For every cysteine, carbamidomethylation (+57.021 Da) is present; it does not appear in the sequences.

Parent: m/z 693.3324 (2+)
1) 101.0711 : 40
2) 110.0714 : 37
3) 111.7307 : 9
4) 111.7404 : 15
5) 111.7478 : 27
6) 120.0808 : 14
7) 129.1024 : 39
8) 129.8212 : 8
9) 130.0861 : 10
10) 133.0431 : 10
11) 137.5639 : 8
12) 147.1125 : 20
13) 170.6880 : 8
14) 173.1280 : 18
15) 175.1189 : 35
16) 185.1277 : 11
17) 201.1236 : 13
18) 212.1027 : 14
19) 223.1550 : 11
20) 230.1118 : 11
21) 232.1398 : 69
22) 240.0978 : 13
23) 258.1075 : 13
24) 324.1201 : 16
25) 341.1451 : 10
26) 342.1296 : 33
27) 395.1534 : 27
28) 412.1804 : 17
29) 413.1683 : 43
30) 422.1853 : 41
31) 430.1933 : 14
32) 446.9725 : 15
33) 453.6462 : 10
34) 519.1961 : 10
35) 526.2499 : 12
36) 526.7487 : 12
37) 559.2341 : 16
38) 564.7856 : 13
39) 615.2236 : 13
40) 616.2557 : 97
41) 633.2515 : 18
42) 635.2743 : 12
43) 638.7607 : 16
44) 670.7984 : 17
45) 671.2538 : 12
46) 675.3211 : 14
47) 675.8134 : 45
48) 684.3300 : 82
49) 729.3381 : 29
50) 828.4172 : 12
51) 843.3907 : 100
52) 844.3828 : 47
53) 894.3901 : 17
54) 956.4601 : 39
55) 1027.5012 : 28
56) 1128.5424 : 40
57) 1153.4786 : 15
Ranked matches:
1) QETAINIGHSCR, 99%
Precursor error: -1.1 ppm | Backbone bonds with an ion: 9 of 11 | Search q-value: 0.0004 | Neutral mass: 1384.650 Da
Identified fragments: a(1) at 101.07, immonium H at 110.07, immonium C(cam) at 133.04, y(1) at 175.12, internal AI at 185.13, a(2) at 230.11, b(2)-H2O at 240.10, b(2) at 258.11, b(3)-H2O at 341.15, b(3)-NH3 at 342.13, b(4)-H2O at 412.18, b(4)-NH3 at 413.17, y(3) at 422.19, b(4) at 430.19, b(5)-NH3 at 526.25, y(4) at 559.23, y(10) 2+ at 564.79, y(5) at 616.26, prec-H2O 2+ at 684.33, y(6) at 729.34, y(7) at 843.39, y(8) at 956.46, y(9) at 1027.50, y(10) at 1128.54

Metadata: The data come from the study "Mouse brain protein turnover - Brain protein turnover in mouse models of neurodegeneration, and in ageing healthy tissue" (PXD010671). Sampled organism(s): Mus musculus. Experimental condition: medium: heavy lysine (13C6-lysine) diet. For digestion, trypsin was used. Fragmentation was carried out by HCD, with Q Exactive as the instrument.